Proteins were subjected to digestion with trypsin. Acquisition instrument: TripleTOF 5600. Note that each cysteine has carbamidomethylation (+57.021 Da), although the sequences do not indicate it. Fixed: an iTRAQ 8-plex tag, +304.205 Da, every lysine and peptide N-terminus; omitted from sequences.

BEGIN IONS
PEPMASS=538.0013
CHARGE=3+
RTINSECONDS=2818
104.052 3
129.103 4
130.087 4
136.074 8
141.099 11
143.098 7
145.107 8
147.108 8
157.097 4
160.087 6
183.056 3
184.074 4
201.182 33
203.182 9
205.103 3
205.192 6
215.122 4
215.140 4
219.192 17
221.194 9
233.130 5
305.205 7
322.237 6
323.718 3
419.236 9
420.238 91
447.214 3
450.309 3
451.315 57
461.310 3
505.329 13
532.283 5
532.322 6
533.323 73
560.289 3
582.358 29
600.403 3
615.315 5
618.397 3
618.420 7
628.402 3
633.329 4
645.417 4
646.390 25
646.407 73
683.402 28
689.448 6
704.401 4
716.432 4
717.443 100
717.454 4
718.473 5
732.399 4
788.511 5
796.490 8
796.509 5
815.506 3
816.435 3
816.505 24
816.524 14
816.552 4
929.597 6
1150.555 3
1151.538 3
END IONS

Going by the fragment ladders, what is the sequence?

The precursor's neutral mass is 1610.982 Da, given m/z 538.0013 and charge 3+.

The y ladder begins at 19.018 (water plus a proton) and is read from the C-terminus:
y1 451.315: +432.297 = K(+304.21)
y2 582.358: +131.043 = M
y3 683.402: +101.044 = T
y4 796.490: +113.088 = L/I
The last y ion falls 815.50 short of MH+, which corresponds to a gap of unknown composition

b fragments, read from the N-terminus, starting with one proton (1.007):
b1 420.238: +419.231 = D with the terminal +304.21
b2 533.323: +113.085 = L/I
b3 646.407: +113.084 = L/I
b4 717.443: +71.036 = A
b5 816.505: +99.062 = V
b6 929.597: +113.092 = L/I
Last b ion to whole peptide (MH+, less water): 664.38 = a gap of unknown composition

The peptide matched here is DILAVLTMK; its mass is calculated as 1610.989 Da. The mass differences alone cannot distinguish L from I.

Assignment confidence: 0.99
Ions assigned: {"451.315": "y1", "582.358": "y2", "683.402": "y3", "796.490": "y4", "420.238": "b1", "533.323": "b2", "646.407": "b3", "717.443": "b4", "816.505": "b5", "929.597": "b6", "628.402": "b3-H2O", "505.329": "a2", "689.448": "a4", "788.511": "a5", "532.322": "parent-NH3³⁺", "215.140": "internal LT", "104.052": "M immonium"}